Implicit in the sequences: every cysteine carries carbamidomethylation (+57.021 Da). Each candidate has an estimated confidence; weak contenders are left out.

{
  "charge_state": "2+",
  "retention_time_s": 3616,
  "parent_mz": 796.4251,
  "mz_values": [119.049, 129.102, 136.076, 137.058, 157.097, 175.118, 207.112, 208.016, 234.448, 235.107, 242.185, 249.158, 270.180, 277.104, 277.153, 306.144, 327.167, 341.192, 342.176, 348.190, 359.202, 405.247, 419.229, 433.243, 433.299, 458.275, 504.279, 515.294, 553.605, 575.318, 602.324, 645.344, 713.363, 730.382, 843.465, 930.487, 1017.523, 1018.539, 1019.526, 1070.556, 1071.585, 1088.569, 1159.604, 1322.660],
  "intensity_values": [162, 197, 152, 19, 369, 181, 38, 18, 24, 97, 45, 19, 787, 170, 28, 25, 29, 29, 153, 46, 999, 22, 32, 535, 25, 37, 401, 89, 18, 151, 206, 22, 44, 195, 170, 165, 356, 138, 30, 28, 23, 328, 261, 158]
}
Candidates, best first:
1. [Carbamyl]-LIYAASSLQSGVPSR - 99%
Molecular formula: C69H114N20O23; Matched intensity: 87%; Bond coverage: 12 of 14; Precursor neutral mass: 1590.836 Da
Interpreted peaks: y1 = 175.12; y3 = 359.20; y4 = 458.28; y5 = 515.29; y6 = 602.32; y7 = 730.38; y8 = 843.47; y10 = 1017.52; y11 = 1088.57; y12 = 1159.60; y13 = 1322.66; b1 = 157.10; b2 = 270.18; b3 = 433.24; b4 = 504.28; b5 = 575.32; y3-H2O = 341.19; y3-NH3 = 342.18; y11-H2O = 1070.56; a1 = 129.10; a2 = 242.19; a3 = 405.25; internal-YA-CO = 207.11; internal-YA = 235.11; internal-IY-CO = 249.16; internal-IY = 277.15; internal-YAA = 306.14; internal-IYA = 348.19; internal-IYAA = 419.23; imm. Y = 136.08

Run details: The sample was obtained from Homo sapiens. Conditions of this sample: material: lung tissue; clinical group: lung squamous cell carcinoma tumor; method: label-free LC-MS/MS, Q Exactive, basic reversed-phase fractionation; fraction: bRPLC fraction 12. Fragmentation method: HCD.